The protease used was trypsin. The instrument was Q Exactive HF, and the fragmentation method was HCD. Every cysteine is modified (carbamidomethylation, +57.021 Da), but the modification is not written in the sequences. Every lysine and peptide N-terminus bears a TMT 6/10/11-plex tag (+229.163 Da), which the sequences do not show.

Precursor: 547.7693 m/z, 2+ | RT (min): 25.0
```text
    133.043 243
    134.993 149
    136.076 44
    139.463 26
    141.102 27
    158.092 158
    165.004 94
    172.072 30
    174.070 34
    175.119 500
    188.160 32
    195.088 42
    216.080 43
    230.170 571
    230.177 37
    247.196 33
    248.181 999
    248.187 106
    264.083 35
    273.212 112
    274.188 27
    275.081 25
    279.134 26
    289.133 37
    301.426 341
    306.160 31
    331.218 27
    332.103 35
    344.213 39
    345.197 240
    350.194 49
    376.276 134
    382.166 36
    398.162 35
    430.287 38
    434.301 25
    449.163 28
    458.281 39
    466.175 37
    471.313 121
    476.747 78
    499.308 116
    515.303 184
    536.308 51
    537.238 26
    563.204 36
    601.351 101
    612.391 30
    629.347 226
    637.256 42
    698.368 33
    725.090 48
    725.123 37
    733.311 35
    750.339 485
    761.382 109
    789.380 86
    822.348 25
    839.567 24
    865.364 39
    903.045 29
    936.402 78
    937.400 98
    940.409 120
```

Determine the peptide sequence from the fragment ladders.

Precursor neutral mass is 1093.524 Da (m/z 547.7693, charge state 2+).

y series, C-terminal end first, starting from the mass of water plus a proton (19.018):
y1 175.119: +156.101 = R
y2 306.160: +131.041 = M
y 637.256: +331.096 = a stretch that the mass alone does not identify
y 750.339: +113.083 = L/I
What remains between the final y ion and the whole peptide (MH+)? 344.19 = D with the terminal +229.16

b ladder, read from the N-terminal end, beginning with a proton (1.007):
b1 345.197: +344.190 = D with the terminal +229.16
b2 458.281: +113.084 = L/I
b3 515.303: +57.022 = G
b4 629.347: +114.044 = N
b5 789.380: +160.033 = C(+57.02)
Interval from the last b ion to the full peptide (MH+ less H2O): 287.14 = a mass that would fit M + R, or T + W

The matching sequence is DLGNCMR, which has a calculated mass of 1093.521 Da. Telling L from I takes more than these masses.

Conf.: confident, 99%
Interpreted peaks:
133.043	imm. C(cam)
158.092	y1-NH3
175.119	y1
230.170	cleaved tag
289.133	y2-NH3
306.160	y2
332.103	internal-GNC
345.197	b1
430.287	a2
449.163	y3-NH3
458.281	b2
515.303	b3
563.204	y4-NH3
601.351	a4
629.347	b4
637.256	y5
733.311	y6-NH3
750.339	y6
761.382	a5
789.380	b5